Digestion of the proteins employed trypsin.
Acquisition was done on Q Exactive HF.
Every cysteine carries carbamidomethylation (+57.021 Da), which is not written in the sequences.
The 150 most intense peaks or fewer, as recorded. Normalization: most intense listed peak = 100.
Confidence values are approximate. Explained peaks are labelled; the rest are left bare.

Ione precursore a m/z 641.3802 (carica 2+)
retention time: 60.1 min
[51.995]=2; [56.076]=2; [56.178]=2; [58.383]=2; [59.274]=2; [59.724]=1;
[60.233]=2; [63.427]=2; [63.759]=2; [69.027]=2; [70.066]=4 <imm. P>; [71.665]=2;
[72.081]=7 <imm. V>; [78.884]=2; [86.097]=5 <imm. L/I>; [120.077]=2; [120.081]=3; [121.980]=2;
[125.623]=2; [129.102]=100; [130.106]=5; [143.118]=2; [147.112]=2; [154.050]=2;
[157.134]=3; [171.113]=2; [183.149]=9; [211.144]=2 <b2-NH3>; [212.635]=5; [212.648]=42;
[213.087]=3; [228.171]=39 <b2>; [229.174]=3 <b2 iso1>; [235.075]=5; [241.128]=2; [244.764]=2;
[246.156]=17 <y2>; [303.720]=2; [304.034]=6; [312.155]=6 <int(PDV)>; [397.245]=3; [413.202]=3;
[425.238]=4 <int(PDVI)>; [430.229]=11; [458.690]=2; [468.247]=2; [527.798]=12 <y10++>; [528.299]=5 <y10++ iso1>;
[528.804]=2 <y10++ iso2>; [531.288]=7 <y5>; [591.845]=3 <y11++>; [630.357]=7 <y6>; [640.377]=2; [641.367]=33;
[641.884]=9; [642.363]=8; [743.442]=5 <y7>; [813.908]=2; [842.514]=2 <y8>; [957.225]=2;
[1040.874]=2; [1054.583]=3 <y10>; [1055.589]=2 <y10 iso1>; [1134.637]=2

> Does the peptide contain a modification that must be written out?
No reportable modification.

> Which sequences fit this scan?
VKPDVIVGLDAR
Confidence in the match: almost certain